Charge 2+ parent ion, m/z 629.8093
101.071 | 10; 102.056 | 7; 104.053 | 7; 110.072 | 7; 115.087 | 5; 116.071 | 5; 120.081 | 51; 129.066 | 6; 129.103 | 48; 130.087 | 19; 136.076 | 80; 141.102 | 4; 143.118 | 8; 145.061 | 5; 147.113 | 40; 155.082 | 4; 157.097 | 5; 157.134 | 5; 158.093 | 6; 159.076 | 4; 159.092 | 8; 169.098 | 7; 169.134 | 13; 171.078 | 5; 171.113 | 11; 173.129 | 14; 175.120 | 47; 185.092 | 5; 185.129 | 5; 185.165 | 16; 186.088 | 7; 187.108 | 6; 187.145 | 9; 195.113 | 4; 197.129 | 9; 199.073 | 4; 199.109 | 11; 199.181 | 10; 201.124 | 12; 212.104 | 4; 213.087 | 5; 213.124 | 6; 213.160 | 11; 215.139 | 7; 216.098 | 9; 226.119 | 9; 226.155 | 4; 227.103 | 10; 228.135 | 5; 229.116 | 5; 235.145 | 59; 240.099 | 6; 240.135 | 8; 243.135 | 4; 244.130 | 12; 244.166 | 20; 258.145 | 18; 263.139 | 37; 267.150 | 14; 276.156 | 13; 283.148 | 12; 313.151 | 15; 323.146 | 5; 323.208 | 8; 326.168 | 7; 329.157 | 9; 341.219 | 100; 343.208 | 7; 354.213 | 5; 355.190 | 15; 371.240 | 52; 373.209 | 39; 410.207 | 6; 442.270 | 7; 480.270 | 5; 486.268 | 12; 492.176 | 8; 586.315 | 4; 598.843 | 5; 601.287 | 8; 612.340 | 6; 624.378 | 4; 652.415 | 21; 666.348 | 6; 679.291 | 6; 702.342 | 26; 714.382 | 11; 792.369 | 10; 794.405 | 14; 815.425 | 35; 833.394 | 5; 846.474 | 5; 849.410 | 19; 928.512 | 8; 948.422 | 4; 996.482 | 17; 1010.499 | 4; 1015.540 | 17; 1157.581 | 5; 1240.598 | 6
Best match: VYFFGSGQPEK
Confidence: high, 99%
PTMs: none
Calculated monoisotopic mass: 1257.6030 Da
Mass error: +0.8 ppm
Bond coverage: 6 of 10
From protein: PH-interacting protein (PHIP, Q8WWQ0)
Position in protein: 347-357
Protein's organism: Homo sapiens
Observed mass: 1257.604 Da
Peaks accounted for: immonium Q 101.071, immonium E 102.056, immonium F 120.081, y1-H2O 129.103, y1-NH3 130.087, immonium Y 136.076, y1 147.113, a2 235.145, y2-H2O 258.145, b2 263.139, y2 276.156, y3 373.209, b3 410.207, y7 702.342, y8 849.410, y9 996.482

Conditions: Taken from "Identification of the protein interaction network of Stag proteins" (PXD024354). Sample origin: Homo sapiens. Conditions of this sample: strain: HCT116 RAD21-mAID-mClover OsTIR1; material: chromatin-bound protein immunoprecipitate. Protease: trypsin. The peptides were measured on Q Exactive. The software merged each recognised isotope cluster into one peak at charge 1.